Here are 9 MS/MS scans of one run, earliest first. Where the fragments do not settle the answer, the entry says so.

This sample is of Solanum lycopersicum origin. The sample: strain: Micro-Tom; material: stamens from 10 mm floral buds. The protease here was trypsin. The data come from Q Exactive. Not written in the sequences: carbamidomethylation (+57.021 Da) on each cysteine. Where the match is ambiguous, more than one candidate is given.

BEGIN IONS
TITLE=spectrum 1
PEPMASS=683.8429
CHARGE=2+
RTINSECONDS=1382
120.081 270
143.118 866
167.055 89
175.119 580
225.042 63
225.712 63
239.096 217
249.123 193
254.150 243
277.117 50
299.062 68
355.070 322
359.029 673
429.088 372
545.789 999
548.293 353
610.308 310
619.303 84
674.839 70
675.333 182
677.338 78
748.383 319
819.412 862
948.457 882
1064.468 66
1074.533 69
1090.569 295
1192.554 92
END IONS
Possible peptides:
  RASEIFDEMLR 70%
Assignments: 948.457 -> b8 | 819.412 -> b7 | 175.119 -> y1 | 548.293 -> y4 | 120.081 -> imm(F) | 675.333 -> parent-NH3(2+) | 674.839 -> parent-H2O(2+)

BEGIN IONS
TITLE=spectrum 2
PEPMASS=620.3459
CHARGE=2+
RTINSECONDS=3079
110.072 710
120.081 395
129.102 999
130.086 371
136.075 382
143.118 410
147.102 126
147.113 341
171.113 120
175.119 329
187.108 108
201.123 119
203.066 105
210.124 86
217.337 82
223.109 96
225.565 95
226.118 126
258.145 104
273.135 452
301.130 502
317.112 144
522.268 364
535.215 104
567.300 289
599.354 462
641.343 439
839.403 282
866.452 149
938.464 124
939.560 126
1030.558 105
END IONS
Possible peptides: no peptide assigned

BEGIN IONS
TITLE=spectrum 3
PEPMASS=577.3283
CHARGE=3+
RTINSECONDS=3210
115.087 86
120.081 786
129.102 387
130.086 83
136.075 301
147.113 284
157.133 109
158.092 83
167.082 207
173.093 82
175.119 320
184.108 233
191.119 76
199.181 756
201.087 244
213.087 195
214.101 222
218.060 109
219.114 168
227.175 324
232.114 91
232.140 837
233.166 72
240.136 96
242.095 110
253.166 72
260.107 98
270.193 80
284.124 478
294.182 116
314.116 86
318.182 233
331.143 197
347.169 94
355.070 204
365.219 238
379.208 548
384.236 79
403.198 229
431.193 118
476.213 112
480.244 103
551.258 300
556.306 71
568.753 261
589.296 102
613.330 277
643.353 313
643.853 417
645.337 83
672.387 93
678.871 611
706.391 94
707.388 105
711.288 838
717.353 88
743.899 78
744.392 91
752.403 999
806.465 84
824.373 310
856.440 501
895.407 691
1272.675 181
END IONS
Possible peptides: no reliable match
Several fragments fit a peptide of similar m/z: QMAICGDFGR (2+, m/z 577.76): 175.119 -> y1 | 232.140 -> y2 | 260.107 -> b2 | 331.143 -> b3 | 379.208 -> y3 | 551.258 -> y5 | 711.288 -> y6 | 824.373 -> y7 | 895.407 -> y8

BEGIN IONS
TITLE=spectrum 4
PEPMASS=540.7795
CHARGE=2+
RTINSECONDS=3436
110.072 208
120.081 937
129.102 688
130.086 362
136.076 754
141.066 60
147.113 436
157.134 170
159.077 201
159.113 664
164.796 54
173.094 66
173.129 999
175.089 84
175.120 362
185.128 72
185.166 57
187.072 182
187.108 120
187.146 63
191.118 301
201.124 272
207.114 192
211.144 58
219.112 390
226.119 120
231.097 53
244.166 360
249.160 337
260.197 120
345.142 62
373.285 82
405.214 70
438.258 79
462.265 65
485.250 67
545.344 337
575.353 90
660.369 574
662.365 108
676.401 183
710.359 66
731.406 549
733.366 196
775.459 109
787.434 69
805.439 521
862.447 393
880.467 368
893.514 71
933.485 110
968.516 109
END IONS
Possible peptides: unknown

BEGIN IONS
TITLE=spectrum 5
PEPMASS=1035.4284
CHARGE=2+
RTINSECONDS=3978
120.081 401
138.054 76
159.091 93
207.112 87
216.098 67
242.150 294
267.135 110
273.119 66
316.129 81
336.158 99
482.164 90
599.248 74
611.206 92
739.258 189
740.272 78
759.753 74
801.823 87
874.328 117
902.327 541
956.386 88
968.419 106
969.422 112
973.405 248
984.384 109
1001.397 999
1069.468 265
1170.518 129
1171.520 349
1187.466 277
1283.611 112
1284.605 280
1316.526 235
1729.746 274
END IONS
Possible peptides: unassigned

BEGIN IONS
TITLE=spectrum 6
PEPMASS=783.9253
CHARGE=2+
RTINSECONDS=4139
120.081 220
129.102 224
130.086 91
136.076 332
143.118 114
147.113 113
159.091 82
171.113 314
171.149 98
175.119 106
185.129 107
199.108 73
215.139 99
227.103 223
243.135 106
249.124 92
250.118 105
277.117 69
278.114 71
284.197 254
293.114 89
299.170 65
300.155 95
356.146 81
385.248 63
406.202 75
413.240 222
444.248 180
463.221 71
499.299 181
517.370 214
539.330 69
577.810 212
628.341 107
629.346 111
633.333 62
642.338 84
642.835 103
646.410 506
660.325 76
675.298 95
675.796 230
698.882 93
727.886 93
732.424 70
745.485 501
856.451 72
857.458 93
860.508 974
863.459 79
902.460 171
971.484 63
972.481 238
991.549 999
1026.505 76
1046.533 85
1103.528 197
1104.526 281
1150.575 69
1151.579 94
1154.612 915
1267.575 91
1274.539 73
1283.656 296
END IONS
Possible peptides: unassigned
Several fragments fit a peptide of similar m/z: LANYMDLDEPNLR (2+, m/z 782.38): 175.119 -> y1 | 185.129 -> b2 | 299.170 -> b3 | 499.299 -> y4 | 628.341 -> y5 | 856.451 -> y7 | 971.484 -> y8

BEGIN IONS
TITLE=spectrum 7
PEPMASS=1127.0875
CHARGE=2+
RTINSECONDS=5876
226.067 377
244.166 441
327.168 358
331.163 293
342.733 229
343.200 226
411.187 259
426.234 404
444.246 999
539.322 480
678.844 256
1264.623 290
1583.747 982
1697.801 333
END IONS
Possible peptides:
  LTSAAILGFDGSVWAQSSAFPK 60%
Assignments: 444.246 -> b5 | 1583.747 -> y15 | 539.322 -> b6-H2O | 244.166 -> y2 | 426.234 -> b5-H2O | 331.163 -> int TSAA | 1264.623 -> y12 | 343.200 -> int SAAI

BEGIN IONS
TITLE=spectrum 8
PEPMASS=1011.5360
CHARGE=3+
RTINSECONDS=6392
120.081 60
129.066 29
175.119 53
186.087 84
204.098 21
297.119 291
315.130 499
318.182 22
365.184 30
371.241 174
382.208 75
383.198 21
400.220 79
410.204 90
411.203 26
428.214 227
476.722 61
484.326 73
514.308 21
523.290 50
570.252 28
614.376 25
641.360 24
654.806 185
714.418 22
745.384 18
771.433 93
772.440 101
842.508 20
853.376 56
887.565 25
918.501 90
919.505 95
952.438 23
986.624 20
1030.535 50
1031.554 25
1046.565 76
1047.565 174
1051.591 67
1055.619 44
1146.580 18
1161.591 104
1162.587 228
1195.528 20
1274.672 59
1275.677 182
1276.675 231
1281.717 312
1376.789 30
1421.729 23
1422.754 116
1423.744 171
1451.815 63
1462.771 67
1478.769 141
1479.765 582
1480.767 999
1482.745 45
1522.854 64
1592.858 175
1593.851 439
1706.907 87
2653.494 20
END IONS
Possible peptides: unknown
Several fragments fit a peptide of similar m/z: EGQIIGFLDQFGTELPVR (2+, m/z 1010.03): 175.119 -> y1 | 315.130 -> b3 | 371.241 -> y3 | 428.214 -> b4 | 484.326 -> y4 | 714.418 -> y6 | 745.384 -> b7 | 771.433 -> y7 | 918.501 -> y8 | 1046.565 -> y9 | 1161.591 -> y10 | 1274.672 -> y11 | 1478.769 -> y13

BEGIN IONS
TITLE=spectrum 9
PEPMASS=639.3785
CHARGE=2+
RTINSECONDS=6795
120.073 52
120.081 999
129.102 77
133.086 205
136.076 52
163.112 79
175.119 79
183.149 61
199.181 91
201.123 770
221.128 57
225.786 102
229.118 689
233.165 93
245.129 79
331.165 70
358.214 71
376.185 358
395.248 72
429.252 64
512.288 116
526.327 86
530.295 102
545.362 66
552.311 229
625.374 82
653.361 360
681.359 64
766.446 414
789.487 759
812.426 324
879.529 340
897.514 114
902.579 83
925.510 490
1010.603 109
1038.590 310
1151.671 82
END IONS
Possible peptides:
  DLFLPFIATLK 70%
Assignments: 120.081 -> imm(F) | 201.123 -> a2 | 789.487 -> y7 | 229.118 -> b2 | 376.185 -> b3 | 530.295 -> int PFIAT | 902.579 -> y8 | 245.129 -> int PF | 129.102 -> y1-H2O | 395.248 -> y7(2+) | 358.214 -> int FLP | 545.362 -> y5 | 429.252 -> int PFIA